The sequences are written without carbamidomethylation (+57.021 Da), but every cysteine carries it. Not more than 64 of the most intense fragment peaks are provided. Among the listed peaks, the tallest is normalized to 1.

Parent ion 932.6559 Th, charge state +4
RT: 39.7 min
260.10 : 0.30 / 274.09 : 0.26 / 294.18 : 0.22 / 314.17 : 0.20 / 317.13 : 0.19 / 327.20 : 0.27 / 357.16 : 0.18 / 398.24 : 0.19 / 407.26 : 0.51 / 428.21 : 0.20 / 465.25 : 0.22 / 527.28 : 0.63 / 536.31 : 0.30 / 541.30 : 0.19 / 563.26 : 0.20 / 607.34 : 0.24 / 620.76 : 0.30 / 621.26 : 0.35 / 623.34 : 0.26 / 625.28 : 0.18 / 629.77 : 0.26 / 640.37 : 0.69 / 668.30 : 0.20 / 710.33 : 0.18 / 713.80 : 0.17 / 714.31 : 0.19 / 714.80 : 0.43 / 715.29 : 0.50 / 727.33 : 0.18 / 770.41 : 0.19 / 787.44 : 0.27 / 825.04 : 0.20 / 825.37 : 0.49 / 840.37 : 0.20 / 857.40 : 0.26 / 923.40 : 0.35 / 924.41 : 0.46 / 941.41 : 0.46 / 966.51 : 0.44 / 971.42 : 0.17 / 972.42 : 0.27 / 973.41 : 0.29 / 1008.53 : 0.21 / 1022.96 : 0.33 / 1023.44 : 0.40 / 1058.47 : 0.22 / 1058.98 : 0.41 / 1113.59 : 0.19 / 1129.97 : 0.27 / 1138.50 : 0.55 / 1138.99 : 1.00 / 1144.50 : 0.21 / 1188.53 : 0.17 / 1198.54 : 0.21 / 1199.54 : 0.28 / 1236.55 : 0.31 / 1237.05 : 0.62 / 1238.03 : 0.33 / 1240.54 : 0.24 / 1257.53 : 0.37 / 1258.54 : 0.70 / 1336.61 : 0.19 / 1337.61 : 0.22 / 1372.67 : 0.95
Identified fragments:
b_4+: 465.25
y_4+: 563.26
b_10-NH3++: 620.76
b_10-NH3++ isotope: 621.26
b_5+: 625.28
y_10++: 668.30
y_5+: 710.33
b_12++: 727.33
b_7+: 840.37
b_8-H2O+: 923.40
b_8-NH3+: 924.41
b_8+: 941.41
y_7+: 971.42
y_9+: 1198.54
y_9+ isotope: 1199.54
b_10+: 1257.53
Call: DVLHCTNTW(+15.99)NPVCATDDITYHNICTFCQQK [weak, 40%] or none of these [weak, 60%]

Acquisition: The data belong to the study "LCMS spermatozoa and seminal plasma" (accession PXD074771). In terms of species, the sample is from Equus caballus. Recorded for this sample: material: spermatozoa (semen pellet). The digestion used trypsin. The measurements used Q Exactive HF as the mass spectrometer and HCD for fragmentation.